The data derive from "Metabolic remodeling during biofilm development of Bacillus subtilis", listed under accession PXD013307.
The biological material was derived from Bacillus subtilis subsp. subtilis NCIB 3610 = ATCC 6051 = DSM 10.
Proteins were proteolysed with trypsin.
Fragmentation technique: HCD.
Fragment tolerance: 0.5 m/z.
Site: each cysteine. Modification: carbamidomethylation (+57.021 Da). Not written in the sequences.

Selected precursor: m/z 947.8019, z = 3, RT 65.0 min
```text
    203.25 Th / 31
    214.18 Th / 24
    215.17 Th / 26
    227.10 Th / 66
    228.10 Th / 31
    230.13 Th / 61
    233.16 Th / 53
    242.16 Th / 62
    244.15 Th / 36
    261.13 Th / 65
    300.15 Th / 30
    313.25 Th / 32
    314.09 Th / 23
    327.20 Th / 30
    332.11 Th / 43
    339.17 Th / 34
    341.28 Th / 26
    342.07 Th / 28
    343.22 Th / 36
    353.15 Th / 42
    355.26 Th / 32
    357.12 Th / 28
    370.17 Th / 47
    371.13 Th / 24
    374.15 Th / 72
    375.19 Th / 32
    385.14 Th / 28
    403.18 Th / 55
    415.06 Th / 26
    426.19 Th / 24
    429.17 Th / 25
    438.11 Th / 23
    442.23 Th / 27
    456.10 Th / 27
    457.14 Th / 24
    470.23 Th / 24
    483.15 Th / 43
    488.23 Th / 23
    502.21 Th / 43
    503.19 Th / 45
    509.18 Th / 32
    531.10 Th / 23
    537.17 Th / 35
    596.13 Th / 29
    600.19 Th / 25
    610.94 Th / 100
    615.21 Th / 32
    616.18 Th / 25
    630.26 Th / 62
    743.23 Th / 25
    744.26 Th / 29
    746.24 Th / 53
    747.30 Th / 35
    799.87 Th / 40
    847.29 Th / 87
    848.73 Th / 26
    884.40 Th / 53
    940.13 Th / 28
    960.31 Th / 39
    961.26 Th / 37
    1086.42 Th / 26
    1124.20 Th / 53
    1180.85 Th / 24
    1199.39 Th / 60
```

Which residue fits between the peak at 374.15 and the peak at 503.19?
The spacing of 129.04 matches glutamate (E), whose residue mass is 129.04.

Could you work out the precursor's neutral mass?
Take the m/z, subtract 1.00728, multiply what remains by 3, and you get 2840.384 Da.

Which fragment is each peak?
242.16 y2-18, 332.11 b3, 357.12 y3-17, 374.15 y3, 385.14 b4-18, 403.18 b4, 502.21 b5, 503.19 y4, 531.10 a6, 610.94 y10^2, 630.26 b7, 743.23 b8, 746.24 y6, 847.29 y7, 960.31 y8

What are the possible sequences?
AMEAVGAIVENPEFYPYLTGWENLK
Match probability: 98%

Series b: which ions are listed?
b3, b4, b5, b7 and b8.

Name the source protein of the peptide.
Uncharacterized ABC transporter ATP-binding protein YdbJ (ydbJ, P96605), residues 76 to 100.

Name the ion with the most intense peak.
At m/z 610.94 the ion is y10^2, which denotes the last 10 residues (PYLTGWENLK), charge 2+.